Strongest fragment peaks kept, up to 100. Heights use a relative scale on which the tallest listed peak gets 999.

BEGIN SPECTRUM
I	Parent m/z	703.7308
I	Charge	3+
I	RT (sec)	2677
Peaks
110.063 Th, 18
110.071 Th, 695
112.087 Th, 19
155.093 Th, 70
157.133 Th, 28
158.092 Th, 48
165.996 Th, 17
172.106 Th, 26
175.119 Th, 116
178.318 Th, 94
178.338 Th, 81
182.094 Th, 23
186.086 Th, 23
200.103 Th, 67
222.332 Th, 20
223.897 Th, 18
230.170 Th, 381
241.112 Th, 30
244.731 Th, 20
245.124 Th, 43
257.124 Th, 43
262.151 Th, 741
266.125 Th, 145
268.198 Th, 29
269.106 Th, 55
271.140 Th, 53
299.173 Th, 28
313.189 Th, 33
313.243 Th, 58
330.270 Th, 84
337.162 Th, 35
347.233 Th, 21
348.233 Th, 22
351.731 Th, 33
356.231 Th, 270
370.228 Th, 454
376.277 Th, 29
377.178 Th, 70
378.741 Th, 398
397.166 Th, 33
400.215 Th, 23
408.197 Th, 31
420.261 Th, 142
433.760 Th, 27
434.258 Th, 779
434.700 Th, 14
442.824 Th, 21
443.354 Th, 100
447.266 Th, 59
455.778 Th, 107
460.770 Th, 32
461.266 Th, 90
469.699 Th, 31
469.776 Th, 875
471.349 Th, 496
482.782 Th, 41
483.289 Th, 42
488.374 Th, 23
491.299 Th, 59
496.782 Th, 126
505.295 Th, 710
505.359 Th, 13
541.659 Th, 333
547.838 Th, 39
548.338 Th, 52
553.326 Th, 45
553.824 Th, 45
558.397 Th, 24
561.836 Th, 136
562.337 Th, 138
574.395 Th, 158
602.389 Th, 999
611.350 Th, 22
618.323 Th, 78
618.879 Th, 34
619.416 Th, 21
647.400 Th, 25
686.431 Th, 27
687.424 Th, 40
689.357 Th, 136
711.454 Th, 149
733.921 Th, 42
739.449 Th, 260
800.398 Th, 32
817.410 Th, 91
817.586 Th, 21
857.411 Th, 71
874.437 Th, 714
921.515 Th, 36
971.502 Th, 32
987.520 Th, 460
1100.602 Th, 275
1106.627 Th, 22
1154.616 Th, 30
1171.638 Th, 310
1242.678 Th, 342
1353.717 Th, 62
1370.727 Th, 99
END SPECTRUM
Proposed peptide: [TMT6plex]-KLMHQAALLGQALQDSR
Reliability: almost certain
Modified residues: a TMT 6/10/11-plex tag on the N-terminus
Elemental formula: C88[13C]4H158N27[15N]O26S
Theoretical neutral mass: 2108.1727 Da
Intensity explained: 81%
Backbone bonds with an ion: 14 of 16
Source protein: Thioredoxin reductase 1, cytoplasmic (TXNRD1, Q16881)
Residues: 218-234
Organism: Homo sapiens
Observed mass: 2108.171 Da
Order not shown by the fragments: K1-L2, L13-Q14
Labelled peaks:
- 110.071: imm(H)
- 112.087: imm(R-NH3)
- 158.092: y1-NH3
- 172.106: int(QA-CO)
- 175.119: y1
- 186.086: int(GQ)
- 200.103: int(QA)
- 230.170: whole tag
- 241.112: int(MH-CO)
- 245.124: y2-NH3
- 257.124: int(GQA)
- 262.151: y2
- 266.125: int(HQ)
- 269.106: int(MH)
- 271.140: int(QAA)
- 299.173: int(LGQ)
- 313.189: int(QAL)
- 330.270: a1
- 337.162: int(HQA)
- 370.228: b4 2+
- 377.178: y3
- 397.166: int(MHQ)
- 408.197: int(HQAA)
- 434.258: b5 2+
- 443.354: a2
- 460.770: b6-H2O 2+
- 461.266: b6-NH3 2+
- 469.776: b6 2+
- 471.349: b2
- 496.782: b7-NH3 2+
- 505.295: b7 2+
- 553.326: b8-NH3 2+
- 553.824: b8-NH3 2+ isotope
- 561.836: b8 2+
- 562.337: b8 2+ isotope
- 574.395: a3
- 602.389: b3
- 618.323: y5
- 689.357: y6
- 711.454: a4
- 739.449: b4
- 817.410: y7
- 857.411: y8-NH3
- 874.437: y8
- 921.515: b6-NH3
- 987.520: y9
- 1100.602: y10
- 1154.616: y11-NH3
- 1171.638: y11
- 1242.678: y12
- 1353.717: y13-NH3
- 1370.727: y13

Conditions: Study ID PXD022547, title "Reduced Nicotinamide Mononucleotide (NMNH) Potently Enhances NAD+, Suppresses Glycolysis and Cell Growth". The sample under study is from Homo sapiens. Sample details: material: cultured cells. The proteins underwent trypsin digestion. Precursors were fragmented using HCD; instrument: Orbitrap Fusion Lumos.